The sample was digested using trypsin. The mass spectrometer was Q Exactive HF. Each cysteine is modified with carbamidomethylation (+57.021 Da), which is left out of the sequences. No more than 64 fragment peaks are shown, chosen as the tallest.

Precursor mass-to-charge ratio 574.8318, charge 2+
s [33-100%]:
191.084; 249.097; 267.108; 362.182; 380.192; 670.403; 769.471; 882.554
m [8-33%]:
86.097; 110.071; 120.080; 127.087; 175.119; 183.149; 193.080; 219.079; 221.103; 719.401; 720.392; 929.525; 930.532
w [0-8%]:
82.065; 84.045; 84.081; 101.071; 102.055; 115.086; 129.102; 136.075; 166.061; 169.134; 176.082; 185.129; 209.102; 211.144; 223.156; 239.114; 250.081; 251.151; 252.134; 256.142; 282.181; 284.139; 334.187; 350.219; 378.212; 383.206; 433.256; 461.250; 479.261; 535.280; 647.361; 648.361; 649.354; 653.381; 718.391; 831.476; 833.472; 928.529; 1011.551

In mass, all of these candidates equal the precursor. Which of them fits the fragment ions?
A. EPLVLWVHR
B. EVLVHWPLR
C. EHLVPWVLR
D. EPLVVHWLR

EHLVPWVLR, candidate C.

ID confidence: confident
Fragment matches:
84.045: imm E-H2O
86.097: imm L/I
102.055: a1
110.071: imm H
175.119: y1
223.156: internal-HL-CO
239.114: a2
249.097: b2-H2O
251.151: internal-HL
256.142: internal-PW-CO
267.108: b2
284.139: internal-PW
350.219: internal-HLV
362.182: b3-H2O
380.192: b3
383.206: internal-VPW
461.250: b4-H2O
479.261: b4
653.381: y5-NH3
670.403: y5
769.471: y6
882.554: y7